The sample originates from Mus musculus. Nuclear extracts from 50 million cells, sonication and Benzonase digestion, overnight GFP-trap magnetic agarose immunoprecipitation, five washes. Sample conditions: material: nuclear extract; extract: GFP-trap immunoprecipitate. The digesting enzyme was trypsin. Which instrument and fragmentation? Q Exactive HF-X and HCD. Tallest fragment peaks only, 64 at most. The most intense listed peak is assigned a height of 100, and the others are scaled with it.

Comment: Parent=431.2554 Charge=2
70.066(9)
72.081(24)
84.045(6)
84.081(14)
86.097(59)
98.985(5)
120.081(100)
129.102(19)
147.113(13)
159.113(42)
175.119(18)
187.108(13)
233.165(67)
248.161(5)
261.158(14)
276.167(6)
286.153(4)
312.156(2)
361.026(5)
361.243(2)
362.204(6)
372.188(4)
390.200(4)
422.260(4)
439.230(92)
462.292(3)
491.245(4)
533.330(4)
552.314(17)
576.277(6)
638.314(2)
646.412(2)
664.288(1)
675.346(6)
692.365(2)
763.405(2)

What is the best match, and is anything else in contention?
QSLATLTK (99%)

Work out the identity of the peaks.
m/z 86.097: immonium L/I
m/z 129.102: y1-H2O
m/z 84.081: immonium K-NH3
m/z 147.113: y1
m/z 84.045: immonium Q-NH3
m/z 248.161: y2
m/z 533.330: y5
m/z 462.292: y4
m/z 361.243: y3
m/z 312.156: b3-NH3
m/z 646.412: y6

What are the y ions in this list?
y1, y2, y3, y4, y5 and y6.

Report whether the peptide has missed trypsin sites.
No missed sites.

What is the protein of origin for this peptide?
Kazrin (Kazn, Q69ZS8), residues 250 to 257.

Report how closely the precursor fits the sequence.
The m/z calculates to 431.2556, so the error is -0.6 ppm.